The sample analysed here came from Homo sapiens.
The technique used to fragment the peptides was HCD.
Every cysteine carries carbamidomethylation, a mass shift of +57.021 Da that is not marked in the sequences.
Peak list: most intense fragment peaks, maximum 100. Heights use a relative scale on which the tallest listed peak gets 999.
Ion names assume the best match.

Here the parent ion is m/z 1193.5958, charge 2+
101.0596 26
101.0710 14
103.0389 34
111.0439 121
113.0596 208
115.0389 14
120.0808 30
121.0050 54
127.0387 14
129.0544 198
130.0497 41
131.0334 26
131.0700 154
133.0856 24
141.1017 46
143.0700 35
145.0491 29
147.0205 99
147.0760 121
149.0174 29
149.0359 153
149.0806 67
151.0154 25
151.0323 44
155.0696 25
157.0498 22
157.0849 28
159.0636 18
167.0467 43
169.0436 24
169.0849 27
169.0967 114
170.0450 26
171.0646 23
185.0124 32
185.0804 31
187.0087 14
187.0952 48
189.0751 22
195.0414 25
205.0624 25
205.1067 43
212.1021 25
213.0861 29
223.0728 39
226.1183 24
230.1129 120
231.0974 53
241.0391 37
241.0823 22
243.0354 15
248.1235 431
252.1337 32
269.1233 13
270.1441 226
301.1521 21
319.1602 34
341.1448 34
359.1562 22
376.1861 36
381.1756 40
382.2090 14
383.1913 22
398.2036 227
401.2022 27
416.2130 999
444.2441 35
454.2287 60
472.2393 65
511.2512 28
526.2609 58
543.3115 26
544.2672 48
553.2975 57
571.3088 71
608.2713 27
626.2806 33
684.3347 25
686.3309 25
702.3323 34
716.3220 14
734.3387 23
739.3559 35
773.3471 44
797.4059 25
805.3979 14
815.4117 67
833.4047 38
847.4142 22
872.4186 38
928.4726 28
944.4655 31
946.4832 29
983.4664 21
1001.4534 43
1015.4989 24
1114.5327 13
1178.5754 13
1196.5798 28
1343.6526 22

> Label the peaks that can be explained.
101.0710 [a2]; 120.0808 [imm. F]; 130.0497 [y1-NH3]; 141.1017 [int PA-CO]; 147.0760 [y1]; 169.0967 [int PA]; 212.1021 [b3-H2O]; 226.1183 [int QP]; 230.1129 [b3]; 231.0974 [y2-NH3]; 248.1235 [y2]; 252.1337 [int PAT-H2O]; 270.1441 [int PAT]; 301.1521 [y3-H2O]; 319.1602 [y3]; 341.1448 [b4-H2O]; 359.1562 [b4]; 376.1861 [int N[Deamidated]FL]; 398.2036 [y4-H2O]; 401.2022 [int GTEL]; 416.2130 [y4]; 444.2441 [a5]; 454.2287 [b5-H2O]; 472.2393 [b5]; 511.2512 [int FLSY]; 526.2609 [y5-H2O]; 543.3115 [a6]; 544.2672 [y5]; 553.2975 [b6-H2O]; 571.3088 [b6]; 684.3347 [y7-H2O]; 686.3309 [b7]; 702.3323 [y7]; 797.4059 [y8-H2O]; 815.4117 [y8]; 833.4047 [b8]; 928.4726 [b9-H2O]; 944.4655 [y9]; 946.4832 [b9]; 1015.4989 [b10-H2O]; 1178.5754 [b11-H2O]; 1196.5798 [b11]; 1343.6526 [b12]

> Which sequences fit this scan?
AGTELVN[Deamidated]FLSYFVELGTQPATQ
Estimated confidence: 99%

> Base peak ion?
It is y4 at m/z 416.2130: the last 4 residues (PATQ), charge 1+.

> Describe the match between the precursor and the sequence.
Against the calculated m/z of 1193.5943, the error is +1.3 ppm.

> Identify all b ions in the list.
b3, b4, b5, b6, b7, b8, b9, b11 and b12.